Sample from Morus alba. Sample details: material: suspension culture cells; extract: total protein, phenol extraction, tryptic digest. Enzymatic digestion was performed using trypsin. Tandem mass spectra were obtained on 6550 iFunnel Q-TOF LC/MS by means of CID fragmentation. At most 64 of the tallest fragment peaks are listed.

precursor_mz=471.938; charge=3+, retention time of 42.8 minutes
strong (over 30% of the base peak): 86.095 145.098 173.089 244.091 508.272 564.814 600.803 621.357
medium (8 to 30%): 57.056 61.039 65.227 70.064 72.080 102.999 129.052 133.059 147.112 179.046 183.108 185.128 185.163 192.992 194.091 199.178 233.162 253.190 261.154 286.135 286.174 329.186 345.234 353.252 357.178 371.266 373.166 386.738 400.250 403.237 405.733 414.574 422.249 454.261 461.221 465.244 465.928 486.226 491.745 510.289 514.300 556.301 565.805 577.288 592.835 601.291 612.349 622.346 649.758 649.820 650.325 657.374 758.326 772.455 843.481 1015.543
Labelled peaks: 147.11 -> y(1), 772.46 -> y(7), 422.25 -> y(8)++, 1015.54 -> y(10), 508.27 -> y(10)++, 564.81 -> y(11)++, 621.36 -> y(12)++, 414.57 -> y(12)+++, 173.09 -> b(2), 286.17 -> b(3), 556.30 -> y(11)-NH3++, 612.35 -> y(12)-H2O++, 145.10 -> a(2), 465.93 -> precursor-H2O+++, 185.13 -> internal-AL, 244.09 -> internal-GDA, 357.18 -> internal-LGDA, 70.06 -> imm(P), 72.08 -> imm(V), 86.10 -> imm(L/I)
Proposed sequence: TALLGDAPSVDVKK
Certainty: medium, 80%
Also possible: other - very low, 20%
Neutral mass: 1412.792 Da